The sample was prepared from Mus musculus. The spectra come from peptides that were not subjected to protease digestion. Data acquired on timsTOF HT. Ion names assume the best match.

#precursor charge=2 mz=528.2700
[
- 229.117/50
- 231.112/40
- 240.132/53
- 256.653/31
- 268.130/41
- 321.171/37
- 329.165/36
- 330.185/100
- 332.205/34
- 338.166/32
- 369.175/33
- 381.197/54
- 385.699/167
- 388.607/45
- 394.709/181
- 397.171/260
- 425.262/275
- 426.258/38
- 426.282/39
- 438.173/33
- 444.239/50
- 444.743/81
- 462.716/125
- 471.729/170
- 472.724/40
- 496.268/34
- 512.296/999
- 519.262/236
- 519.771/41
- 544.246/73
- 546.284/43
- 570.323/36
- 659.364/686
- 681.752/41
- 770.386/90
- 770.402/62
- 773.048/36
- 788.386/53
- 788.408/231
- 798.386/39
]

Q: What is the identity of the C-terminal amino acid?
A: L/I = leucine or isoleucine.

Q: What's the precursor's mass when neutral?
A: Neutral mass: 1054.525 Da; formula: (m/z − 1.00728) × 2.

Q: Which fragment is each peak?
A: [(512.296, "y4+"), (659.364, "y5+"), (425.262, "y3+"), (397.171, "b4+"), (519.262, "parent-H2O++"), (788.408, "y6+"), (394.709, "y6++"), (385.699, "y6-H2O++"), (462.716, "b8++"), (330.185, "y5++"), (544.246, "b5+"), (770.402, "y6-H2O+"), (381.197, "SHR internal"), (240.132, "a3+"), (229.117, "VE internal"), (444.239, "y7++"), (268.130, "b3+"), (369.175, "a4+"), (256.653, "y4++")]

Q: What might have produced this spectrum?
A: (-17.03)-QGVEFSHRL
Confidence in the match: 99%

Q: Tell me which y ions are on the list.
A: y3, y4, y5, y6 and y7.

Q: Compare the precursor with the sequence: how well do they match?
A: With a calculated m/z of 528.2671, the error comes to +5.5 ppm.